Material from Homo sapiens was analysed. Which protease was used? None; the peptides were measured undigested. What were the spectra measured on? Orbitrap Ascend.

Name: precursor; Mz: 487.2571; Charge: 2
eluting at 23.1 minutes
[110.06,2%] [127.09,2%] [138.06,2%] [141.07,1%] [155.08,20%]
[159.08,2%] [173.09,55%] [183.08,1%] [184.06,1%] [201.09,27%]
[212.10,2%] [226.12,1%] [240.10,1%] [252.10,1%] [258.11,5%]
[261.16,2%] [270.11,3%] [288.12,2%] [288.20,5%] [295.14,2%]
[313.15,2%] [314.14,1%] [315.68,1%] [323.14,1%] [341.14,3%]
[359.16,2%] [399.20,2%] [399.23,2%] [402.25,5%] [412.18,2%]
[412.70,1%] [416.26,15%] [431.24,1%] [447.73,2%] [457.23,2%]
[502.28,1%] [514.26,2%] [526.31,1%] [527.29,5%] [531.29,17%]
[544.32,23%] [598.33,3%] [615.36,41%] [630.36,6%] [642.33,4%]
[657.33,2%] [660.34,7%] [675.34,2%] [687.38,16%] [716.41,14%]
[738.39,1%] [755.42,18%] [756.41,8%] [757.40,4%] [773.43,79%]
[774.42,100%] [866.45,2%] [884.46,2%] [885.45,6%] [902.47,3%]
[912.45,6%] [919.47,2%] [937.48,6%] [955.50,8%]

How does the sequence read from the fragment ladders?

Precursor m/z 487.2571 at 2+ works out to 972.500 Da neutral mass.

The y ions, taken from the C-terminus, build up from water plus a proton (19.018):
y2 288.20: +269.18 = a gap, perhaps L/I + R
y3 416.26: +128.06 = Q
y4 544.32: +128.06 = Q
y5 615.36: +71.04 = A
y6 716.41: +101.05 = T
y7 773.43: +57.02 = G
y8 902.47: +129.04 = E
How far from the last y ion to MH+? 71.04 = A

Reading from the N-terminal end, the b series starts at a proton (1.007):
b2 201.09: +200.08 = a gap, perhaps A + E
b3 258.11: +57.02 = G
b4 359.16: +101.05 = T

That gives AEGTAQQ[gap 269.18]; these steps do not settle the rest.

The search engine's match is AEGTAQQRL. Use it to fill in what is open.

RL weighs 269.185, for the gap of 269.18.
Its calculated mass is 972.499 Da, and the precursor gives 972.500.

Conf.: 0.99
Peaks accounted for:
| m/z | ion |
|---|---|
| 141.07 | internal GT-H2O |
| 159.08 | internal GT |
| 173.09 | a2 |
| 183.08 | b2-H2O |
| 201.09 | b2 |
| 240.10 | b3-H2O |
| 258.11 | b3 |
| 270.11 | internal EGT-H2O |
| 288.12 | internal EGT |
| 288.20 | y2 |
| 341.14 | b4-H2O |
| 359.16 | b4 |
| 399.23 | y3-NH3 |
| 412.18 | b5-H2O |
| 412.70 | b8-H2O++ |
| 416.26 | y3 |
| 526.31 | y4-H2O |
| 527.29 | y4-NH3 |
| 544.32 | y4 |
| 598.33 | y5-NH3 |
| 615.36 | y5 |
| 716.41 | y6 |
| 755.42 | y7-H2O |
| 773.43 | y7 |
| 884.46 | y8-H2O |
| 885.45 | y8-NH3 |
| 902.47 | y8 |